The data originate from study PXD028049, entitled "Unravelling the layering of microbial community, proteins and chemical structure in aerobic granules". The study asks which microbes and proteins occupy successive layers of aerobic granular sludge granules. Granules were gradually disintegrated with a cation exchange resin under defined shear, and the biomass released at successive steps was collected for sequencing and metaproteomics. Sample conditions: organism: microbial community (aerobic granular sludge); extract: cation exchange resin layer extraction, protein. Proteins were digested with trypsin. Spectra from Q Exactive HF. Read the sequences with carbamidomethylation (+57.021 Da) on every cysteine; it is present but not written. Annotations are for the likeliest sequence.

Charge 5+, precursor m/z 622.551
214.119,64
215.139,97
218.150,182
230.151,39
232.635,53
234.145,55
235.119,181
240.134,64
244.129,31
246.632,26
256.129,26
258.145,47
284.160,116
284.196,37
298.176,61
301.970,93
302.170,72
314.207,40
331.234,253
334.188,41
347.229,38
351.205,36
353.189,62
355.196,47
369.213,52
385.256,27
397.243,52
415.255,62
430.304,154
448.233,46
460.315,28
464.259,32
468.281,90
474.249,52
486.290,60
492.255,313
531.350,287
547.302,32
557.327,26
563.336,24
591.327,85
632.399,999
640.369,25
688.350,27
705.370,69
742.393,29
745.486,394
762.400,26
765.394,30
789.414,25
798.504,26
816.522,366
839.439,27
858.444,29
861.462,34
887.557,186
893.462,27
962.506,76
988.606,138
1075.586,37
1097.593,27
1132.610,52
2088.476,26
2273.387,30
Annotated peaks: 218.15 y2 +AK, 331.23 y3 +L, 430.30 y4 +V, 531.35 y5 +T, 632.40 y6 +T, 745.49 y7 +I, 816.52 y8 +A, 887.56 y9 +A, 988.61 y10 +T, 258.15 b2 +(+27.99)-TK, 355.20 b3 +P, 492.26 b4 +H, 246.63 b4²⁺, 591.33 b5 +V, 705.37 b6 +N, 353.19 b6²⁺, 861.46 b8 +VG, 962.51 b9 +T, 1075.59 b10 +I, 1132.61 b11 +G, 742.39 b14²⁺ +HVD, 314.21 y3-NH3, 798.50 y8-H2O, 486.29 y10-NH3²⁺, 240.13 b2-H2O, 474.25 b4-H2O, 688.35 b6-NH3, 230.15 a2, 464.26 a4, 214.12 int(VN), 215.14 int(TI), 235.12 int(PH), 244.13 int(TAA), 284.16 int(TTV-H2O), 284.20 int(VLA), 302.17 int(TTV), 334.19 int(PHV), 415.26 int(ITTV), 448.23 int(PHVN), 547.30 int(PHVNV)
Ranking:
1. (+27.99)-TKPHVNVGTIGHVDHGKTTLTAAITTVLAK 90%
Calculated mass: 3107.7091 Da; Explained intensity: 84%; Bonds covered: 19 of 29; Neutral mass: 3107.719 Da; Stretches of unproven order: T1-K2, V7-G8, H12-D14, H15-L20, A29-K30